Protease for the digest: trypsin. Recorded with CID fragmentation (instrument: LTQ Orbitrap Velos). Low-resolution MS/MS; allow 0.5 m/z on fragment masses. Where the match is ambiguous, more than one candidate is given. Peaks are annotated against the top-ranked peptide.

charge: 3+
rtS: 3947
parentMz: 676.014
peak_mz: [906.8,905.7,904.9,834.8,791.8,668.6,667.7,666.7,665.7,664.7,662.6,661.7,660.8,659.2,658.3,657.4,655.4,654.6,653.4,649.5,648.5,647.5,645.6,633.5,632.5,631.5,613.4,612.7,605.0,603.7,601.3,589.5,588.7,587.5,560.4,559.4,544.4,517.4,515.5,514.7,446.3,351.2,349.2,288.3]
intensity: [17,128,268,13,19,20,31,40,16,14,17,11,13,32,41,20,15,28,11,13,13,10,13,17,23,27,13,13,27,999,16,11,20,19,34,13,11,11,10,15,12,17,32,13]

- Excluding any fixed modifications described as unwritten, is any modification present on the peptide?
  No, none.

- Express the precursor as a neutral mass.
  Multiplying (m/z − 1.00728) by 3 gives a neutral mass of 2025.020 Da.

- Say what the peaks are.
  - 603.7: y18^3
- 904.9: y18^2
- 666.7: y13^2
- 605.0: b12^2

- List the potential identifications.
  SMPGKPPGMDPIGIMASALR (prob. 99%)